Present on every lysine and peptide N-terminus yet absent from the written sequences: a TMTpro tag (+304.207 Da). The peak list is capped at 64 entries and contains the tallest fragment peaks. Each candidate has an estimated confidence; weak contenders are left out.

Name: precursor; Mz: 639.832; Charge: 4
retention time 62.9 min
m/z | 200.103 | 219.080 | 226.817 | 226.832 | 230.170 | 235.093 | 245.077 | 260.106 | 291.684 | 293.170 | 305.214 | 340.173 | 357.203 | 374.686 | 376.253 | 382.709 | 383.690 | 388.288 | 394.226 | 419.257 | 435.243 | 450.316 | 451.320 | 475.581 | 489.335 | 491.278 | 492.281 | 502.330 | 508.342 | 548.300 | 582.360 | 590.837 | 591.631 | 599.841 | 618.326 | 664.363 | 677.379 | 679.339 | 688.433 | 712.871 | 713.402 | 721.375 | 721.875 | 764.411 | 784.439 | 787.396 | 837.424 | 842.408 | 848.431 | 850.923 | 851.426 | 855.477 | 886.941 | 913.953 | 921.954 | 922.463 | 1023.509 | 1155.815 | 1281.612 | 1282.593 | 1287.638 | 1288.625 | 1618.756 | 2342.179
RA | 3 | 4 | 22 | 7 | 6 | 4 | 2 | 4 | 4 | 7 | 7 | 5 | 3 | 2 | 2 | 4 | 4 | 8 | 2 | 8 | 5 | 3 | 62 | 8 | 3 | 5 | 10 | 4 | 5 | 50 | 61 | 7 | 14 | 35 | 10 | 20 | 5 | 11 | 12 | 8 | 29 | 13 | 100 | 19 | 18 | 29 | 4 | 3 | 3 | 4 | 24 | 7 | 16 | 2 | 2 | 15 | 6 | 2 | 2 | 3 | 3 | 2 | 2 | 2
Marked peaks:
451.320 y1 +K
582.360 y2 +M
291.684 y2²⁺
713.402 y3 +M
357.203 y3²⁺
784.439 y4 +A
855.477 y5 +A
419.257 b1 +N
548.300 b2 +E
679.339 b3 +M
599.841 b5²⁺ +SK
664.363 b6²⁺ +E
721.875 b7²⁺ +D
787.396 b8²⁺ +M
851.426 b9²⁺ +Q
886.941 b10²⁺ +A
922.463 b11²⁺ +A
590.837 b5-H2O²⁺
712.871 b7-H2O²⁺
913.953 b11-NH3²⁺
200.103 int. QA
219.080 int. MS
245.077 int. ED
260.106 int. MQ
677.379 int. KED
764.411 int. SKED
305.214 tag ion
Matches:
* NEMSKEDMQAAMMK (99%)
Mods: only the fixed ones; Formula: C88[13C]21H185N21[15N]6O33S4; Share of listed intensity explained: 73%; Bonds covered: 12 of 13; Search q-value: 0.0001; Protein match: Peptidyl-prolyl cis-trans isomerase (fkpA, Q6MK44); Protein positions: 69-82; Residues whose order the peaks leave open: S4-K5

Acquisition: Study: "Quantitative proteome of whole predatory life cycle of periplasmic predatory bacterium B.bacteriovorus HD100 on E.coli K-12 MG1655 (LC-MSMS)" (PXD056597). The analysed material came from Bdellovibrio bacteriovorus HD100. The sample: strain: HD100 and K-12 MG1655; material: cell pellet; genotype: wild type; medium: Ca/HEPES buffer. The peptides result from digestion with trypsin. Data were collected on Orbitrap Fusion Lumos.